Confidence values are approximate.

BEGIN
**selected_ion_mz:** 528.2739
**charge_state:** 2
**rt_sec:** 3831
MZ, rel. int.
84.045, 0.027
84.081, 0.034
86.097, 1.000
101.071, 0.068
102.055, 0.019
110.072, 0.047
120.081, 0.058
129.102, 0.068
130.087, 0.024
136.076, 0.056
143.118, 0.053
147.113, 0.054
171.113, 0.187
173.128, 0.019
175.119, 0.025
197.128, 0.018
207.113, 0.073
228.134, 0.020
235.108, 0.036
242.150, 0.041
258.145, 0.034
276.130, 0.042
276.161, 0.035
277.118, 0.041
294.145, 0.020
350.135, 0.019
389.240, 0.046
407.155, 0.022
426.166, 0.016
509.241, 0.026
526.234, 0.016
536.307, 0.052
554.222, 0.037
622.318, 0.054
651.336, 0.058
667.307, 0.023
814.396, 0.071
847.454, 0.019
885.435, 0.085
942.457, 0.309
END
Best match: IGAYDFIEK
Probability correct: 0.99
Competing matches: none close
Modified residues: none
Elemental formula: C50H74N10O15
Calculated monoisotopic mass: 1054.5335 Da
Intensity explained: 83%
Bond coverage: 7 of 8
Precursor neutral mass: 1054.533 Da
Order taken from the database: I7-E8
Ion assignments:
m/z 86.097: imm(L/I)
m/z 942.457: y8
m/z 171.113: b2
m/z 885.435: y7
m/z 207.113: int AY-CO
m/z 814.396: y6
m/z 129.102: y1-H2O
m/z 651.336: y5
m/z 120.081: imm(F)
m/z 136.076: imm(Y)
m/z 147.113: y1
m/z 143.118: a2
m/z 536.307: y4
m/z 389.240: y3
m/z 242.150: b3
m/z 235.108: int AY
m/z 258.145: y2-H2O
m/z 84.081: imm(K-NH3)
m/z 84.045: imm(E-H2O)
m/z 130.087: y1-NH3
m/z 667.307: b6
m/z 407.155: int GAYD
m/z 350.135: int AYD
m/z 102.055: imm(E)
m/z 426.166: int YDF

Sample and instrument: Species of origin: Methylocystis hydrogenophila. The protein sample was treated with trypsin for digestion. The mass spectrometer used for acquisition was Q Exactive.